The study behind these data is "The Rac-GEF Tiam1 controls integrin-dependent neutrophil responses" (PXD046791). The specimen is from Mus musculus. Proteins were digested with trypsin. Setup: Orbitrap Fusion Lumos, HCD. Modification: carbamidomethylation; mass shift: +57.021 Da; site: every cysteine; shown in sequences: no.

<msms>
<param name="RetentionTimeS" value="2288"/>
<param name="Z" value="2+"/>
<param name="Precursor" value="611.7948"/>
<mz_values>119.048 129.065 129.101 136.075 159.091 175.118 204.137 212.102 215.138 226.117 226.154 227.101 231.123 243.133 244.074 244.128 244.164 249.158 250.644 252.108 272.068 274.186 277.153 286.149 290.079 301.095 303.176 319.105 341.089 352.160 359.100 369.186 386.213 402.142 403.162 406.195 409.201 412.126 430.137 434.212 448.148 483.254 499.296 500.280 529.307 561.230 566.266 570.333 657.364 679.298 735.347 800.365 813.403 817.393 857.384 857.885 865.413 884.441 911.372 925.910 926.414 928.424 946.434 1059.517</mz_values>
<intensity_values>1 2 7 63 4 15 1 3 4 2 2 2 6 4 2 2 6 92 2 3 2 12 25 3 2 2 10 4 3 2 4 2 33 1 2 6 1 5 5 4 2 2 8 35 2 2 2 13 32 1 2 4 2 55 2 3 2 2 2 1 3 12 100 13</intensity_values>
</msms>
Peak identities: 175.118 = y1, 303.176 = y2, 386.213 = y3, 499.296 = y4, 570.333 = y5, 657.364 = y6, 817.393 = y7, 409.201 = y7^2, 946.434 = y8, 1059.517 = y9, 277.153 = b2, 406.195 = b3, 286.149 = y2-NH3, 369.186 = y3-NH3, 800.365 = y7-NH3, 928.424 = y8-H2O, 249.158 = a2, 212.102 = internal T(-h2o)Q, 215.138 = internal LE-CO, 243.133 = internal LE, 272.068 = internal EC-H2O, 290.079 = internal EC, 301.095 = internal CSA-H2O, 319.105 = internal CSA, 403.162 = internal LEC, 448.148 = internal ECSA, 136.075 = imm. Y
Rank 1: YLECSALT(-h2o)QR
Reliability: 90%
Explained intensity: 78% | Cleavages seen: 9 of 9 | Observed mass: 1221.575 Da | Order not fixed by the main ion series: none